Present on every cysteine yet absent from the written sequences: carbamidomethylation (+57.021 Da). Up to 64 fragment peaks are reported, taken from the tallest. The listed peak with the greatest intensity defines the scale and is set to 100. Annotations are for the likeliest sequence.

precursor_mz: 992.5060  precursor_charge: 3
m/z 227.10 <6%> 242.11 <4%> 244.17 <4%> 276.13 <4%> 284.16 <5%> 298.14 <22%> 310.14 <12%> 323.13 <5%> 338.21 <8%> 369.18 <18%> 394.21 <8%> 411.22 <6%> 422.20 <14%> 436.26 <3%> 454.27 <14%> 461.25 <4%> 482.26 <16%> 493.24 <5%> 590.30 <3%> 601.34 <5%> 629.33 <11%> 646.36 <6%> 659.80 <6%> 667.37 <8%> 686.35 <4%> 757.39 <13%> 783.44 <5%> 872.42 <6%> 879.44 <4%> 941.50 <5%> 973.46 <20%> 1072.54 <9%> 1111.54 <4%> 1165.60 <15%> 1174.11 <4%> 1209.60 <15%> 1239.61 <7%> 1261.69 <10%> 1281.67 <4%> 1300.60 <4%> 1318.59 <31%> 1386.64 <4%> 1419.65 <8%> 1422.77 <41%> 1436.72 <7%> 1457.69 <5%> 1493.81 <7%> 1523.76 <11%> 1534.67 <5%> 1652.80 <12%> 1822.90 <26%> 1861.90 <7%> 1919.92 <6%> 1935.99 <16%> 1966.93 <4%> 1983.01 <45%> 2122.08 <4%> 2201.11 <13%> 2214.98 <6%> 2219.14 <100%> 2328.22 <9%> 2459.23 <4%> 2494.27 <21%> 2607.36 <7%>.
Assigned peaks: 310.14 [y2 +M(diox)K]; 872.42 [y7]; 973.46 [y8 +T]; 1072.54 [y9 +V]; 1209.60 [y10 +H]; 1436.72 [y13 +GGI]; 1523.76 [y14 +S]; 1652.80 [y15 +E]; 1822.90 [y17 +GL]; 1935.99 [y18 +L]; 2122.08 [y20 +SV]; 2219.14 [y21 +P]; 1174.11 [y22++ +Q]; 2494.27 [y23 +F]; 2607.36 [y24 +L]; 298.14 [b3 +APE]; 369.18 [b4 +A]; 482.26 [b5 +L]; 629.33 [b6 +F]; 757.39 [b7 +Q]; 493.24 [y4-NH3]; 2201.11 [y21-H2O]; 1165.60 [y22-NH3++]; 454.27 [a5]; 601.34 [a6]; 227.10 [int(PE)]; 276.13 [int(FQ)]; 284.16 [int(PSV)]; 411.22 [int(PEAL)]; 686.35 [int(PEALFQ)]
Putative peptide: APEALFQPSVLGLESGGIHVTTFNSIM(diox)K 90%
Modified residues: dioxidation on M27
Molecular formula: C133H211N33O42S
Error: -5.0 ppm
Intensity explained: 59%
Stretches of unproven order: A1-E3, S9-V10, G12-L13, G16-I18, T22-I26, M27-K28

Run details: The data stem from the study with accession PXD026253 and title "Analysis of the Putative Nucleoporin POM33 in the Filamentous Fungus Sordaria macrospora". Sample source (organism): Sordaria macrospora. Conditions of this sample: material: mycelium; medium: biomalt maize medium (BMM), liquid; time: 3 days growth; extract: anti-TagRFP-T pulldown, in-gel tryptic digest. Peptides were generated by digestion with trypsin. Spectra were acquired on Q Exactive HF. Fragments with a clear isotope pattern were recalculated as singly charged ions.